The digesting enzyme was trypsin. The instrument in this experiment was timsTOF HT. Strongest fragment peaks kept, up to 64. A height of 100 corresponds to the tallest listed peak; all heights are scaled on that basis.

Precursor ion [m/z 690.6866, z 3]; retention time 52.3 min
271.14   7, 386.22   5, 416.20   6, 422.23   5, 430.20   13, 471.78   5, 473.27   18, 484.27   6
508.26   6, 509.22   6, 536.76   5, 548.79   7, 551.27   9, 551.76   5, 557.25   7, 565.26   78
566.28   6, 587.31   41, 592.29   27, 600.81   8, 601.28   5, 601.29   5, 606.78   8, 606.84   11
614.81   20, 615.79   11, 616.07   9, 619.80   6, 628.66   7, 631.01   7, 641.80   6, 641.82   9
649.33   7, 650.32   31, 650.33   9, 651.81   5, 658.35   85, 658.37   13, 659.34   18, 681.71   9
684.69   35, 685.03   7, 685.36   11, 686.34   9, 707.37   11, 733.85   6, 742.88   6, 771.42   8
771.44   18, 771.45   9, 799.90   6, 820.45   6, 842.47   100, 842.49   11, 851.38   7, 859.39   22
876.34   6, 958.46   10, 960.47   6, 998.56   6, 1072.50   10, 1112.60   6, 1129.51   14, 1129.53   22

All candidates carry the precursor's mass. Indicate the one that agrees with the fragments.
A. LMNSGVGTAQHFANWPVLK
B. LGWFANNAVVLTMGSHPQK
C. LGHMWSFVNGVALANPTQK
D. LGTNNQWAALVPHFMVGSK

C, that is, LGHMWSFVNGVALANPTQK. Matching the b and y ions to the spectrum gives 0 for A, 0 for B, 17 for C and 0 for D.

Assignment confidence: 0.99
Matched peaks: 386.22: y7++ | 430.20: b7++ | 473.27: y4 | 536.76: b9++ | 565.26: b10++ | 587.31: y5 | 614.81: b11++ | 641.80: b12-NH3++ | 650.32: b12++ | 658.35: y6 | 684.69: p-H2O+++ | 733.85: b14-NH3++ | 771.44: y7 | 842.47: y8 | 859.39: b7 | 958.46: b8 | 998.56: y10 | 1072.50: b9 | 1112.60: y11 | 1129.53: b10